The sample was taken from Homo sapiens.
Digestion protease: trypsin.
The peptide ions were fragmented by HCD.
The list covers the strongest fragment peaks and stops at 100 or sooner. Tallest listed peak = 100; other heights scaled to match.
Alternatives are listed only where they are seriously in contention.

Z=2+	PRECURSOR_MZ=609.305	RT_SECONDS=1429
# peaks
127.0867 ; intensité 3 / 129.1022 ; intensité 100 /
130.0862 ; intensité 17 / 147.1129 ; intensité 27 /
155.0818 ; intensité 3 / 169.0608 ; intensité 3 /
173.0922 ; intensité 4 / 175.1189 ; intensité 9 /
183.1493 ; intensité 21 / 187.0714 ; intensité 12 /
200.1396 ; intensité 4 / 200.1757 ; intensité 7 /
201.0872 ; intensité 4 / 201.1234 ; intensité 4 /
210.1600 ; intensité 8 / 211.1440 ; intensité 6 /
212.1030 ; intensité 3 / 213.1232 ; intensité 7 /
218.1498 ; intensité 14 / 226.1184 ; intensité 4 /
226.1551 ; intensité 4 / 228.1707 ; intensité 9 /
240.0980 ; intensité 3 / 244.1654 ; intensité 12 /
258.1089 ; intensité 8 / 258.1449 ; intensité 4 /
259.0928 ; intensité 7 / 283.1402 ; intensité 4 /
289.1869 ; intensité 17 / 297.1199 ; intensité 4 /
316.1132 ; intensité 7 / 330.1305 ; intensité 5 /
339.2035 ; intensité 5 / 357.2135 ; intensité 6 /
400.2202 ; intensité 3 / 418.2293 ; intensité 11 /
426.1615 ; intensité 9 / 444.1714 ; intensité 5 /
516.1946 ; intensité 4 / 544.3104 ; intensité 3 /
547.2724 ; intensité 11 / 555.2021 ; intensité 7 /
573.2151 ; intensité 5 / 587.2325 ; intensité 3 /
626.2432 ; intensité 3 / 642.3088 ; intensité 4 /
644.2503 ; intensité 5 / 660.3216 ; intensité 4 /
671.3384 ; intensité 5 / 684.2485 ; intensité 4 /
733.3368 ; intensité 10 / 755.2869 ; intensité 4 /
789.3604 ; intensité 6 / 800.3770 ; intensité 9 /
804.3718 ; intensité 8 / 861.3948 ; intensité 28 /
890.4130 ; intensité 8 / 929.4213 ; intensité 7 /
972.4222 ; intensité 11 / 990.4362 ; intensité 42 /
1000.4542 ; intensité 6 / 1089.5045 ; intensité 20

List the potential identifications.
KVEGAGEEQ[Deamidated]AAK (firm)

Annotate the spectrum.
- 129.1022: y1-H2O
- 130.0862: y1-NH3
- 147.1129: y1
- 173.0922: Q[Deamidated]A-CO internal
- 200.1396: y2-H2O
- 200.1757: a2
- 201.0872: Q[Deamidated]A internal
- 201.1234: y2-NH3
- 210.1600: b2-H2O
- 211.1440: b2-NH3
- 218.1498: y2
- 228.1707: b2
- 259.0928: EE internal
- 289.1869: y3
- 316.1132: GEE internal
- 330.1305: EQ[Deamidated]A internal
- 339.2035: b3-H2O
- 357.2135: b3
- 400.2202: y4-H2O
- 418.2293: y4
- 547.2724: y5
- 671.3384: b7
- 733.3368: y7
- 800.3770: b8
- 804.3718: y8
- 861.3948: y9
- 929.4213: b9
- 972.4222: y10-H2O
- 990.4362: y10
- 1000.4542: b10
- 1089.5045: y11
Apparently also in the isolation window: EGAATEEEGTPK (2+, m/z 609.78): b2 187.0714, y2 244.1654, b3 258.1089, y6 660.3216, y7 789.3604, y8 890.4130